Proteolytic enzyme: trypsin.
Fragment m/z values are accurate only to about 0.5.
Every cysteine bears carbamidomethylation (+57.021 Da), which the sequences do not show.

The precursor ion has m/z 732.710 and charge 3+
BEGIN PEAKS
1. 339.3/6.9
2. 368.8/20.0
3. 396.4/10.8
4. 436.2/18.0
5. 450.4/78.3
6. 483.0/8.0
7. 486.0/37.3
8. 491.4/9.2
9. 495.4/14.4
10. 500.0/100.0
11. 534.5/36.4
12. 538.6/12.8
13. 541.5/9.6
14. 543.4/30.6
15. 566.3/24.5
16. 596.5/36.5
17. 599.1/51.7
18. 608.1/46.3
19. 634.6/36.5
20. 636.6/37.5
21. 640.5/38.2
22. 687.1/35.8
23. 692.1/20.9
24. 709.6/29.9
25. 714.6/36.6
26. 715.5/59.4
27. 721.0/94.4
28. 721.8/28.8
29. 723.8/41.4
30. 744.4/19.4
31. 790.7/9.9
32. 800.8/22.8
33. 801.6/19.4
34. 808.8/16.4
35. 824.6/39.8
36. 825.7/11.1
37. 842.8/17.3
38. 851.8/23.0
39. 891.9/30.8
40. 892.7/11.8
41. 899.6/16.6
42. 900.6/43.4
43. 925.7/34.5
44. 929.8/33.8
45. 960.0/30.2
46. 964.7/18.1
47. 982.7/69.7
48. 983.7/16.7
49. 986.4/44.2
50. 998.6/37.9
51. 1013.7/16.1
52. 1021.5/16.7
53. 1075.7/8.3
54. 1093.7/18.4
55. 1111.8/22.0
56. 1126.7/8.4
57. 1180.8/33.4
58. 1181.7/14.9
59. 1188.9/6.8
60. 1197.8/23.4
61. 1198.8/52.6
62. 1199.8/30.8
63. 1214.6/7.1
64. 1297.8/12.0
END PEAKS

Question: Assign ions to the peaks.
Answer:
339.3: y3
368.8: b6++
396.4: y4
450.4: b7++
483.0: y10-H2O++
495.4: y5
500.0: b8++
543.4: b9++
596.5: y6
599.1: b10-H2O++
608.1: b10++
636.6: b11++
640.5: y18+++ or y13-H2O++
687.1: b12++
709.6: y7
744.4: b13++
790.7: y15-H2O++
824.6: y8
825.7: y8 isotope
851.8: b15++
891.9: y17++
899.6: b7
925.7: y9
929.8: b17++
960.0: y18++
982.7: y10
983.7: y10 isotope
986.4: b18++
998.6: b8
1021.5: b19++
1093.7: y11-H2O
1111.8: y11
1198.8: y12
1199.8: y12 isotope
1214.6: b10
1297.8: y13

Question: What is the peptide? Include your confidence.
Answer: NYHALHYVSEGTDLTVGLAK(+8)
Certainty: 99%

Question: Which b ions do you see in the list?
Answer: b6, b7, b8, b9, b10, b11, b12, b13, b15, b17, b18 and b19.

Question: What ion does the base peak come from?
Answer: The peak at m/z 500.0 is b8++: the first 8 residues (NYHALHYV), charge 2+.

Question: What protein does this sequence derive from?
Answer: Aminopeptidase PepS (pepS, A0A0H3K9D2), residues 211 to 230.

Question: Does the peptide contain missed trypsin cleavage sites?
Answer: Missed cleavages: none.